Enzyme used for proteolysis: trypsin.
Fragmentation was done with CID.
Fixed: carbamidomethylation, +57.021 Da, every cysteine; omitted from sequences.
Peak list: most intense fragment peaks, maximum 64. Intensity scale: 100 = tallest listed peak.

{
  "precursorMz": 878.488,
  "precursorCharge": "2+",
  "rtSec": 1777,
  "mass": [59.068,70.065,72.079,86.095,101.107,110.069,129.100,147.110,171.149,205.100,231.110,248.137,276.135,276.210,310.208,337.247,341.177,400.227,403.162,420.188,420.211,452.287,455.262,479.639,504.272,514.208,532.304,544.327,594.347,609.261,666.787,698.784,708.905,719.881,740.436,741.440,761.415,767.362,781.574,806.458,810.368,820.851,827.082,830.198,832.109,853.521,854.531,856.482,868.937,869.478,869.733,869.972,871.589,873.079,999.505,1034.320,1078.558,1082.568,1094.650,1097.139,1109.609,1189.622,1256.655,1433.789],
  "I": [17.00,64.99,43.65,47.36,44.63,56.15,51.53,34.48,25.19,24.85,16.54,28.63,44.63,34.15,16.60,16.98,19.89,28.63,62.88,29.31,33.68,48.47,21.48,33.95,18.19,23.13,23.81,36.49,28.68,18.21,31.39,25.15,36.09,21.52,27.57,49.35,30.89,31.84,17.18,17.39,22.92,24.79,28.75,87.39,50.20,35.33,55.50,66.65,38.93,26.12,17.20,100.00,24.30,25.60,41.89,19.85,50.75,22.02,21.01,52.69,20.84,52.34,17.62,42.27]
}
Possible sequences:
1. QFGSELLQLPVHLFK | 99%
Modifications: none | Monoisotopic mass: 1754.9719 Da | Intensity explained: 37% | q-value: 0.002
Ion assignments:
147.11 y_1
544.33 y_4
740.44 y_6
853.52 y_7
1094.65 y_9
276.14 b_2
420.19 b_4
129.10 y_1-H2O
403.16 b_4-NH3
999.51 b_9-NH3
248.14 a_2
869.48 precursor-H2O++
869.97 precursor-NH3++
310.21 int(LPV)
70.07 imm P
72.08 imm V
86.10 imm L/I
101.11 imm K
110.07 imm H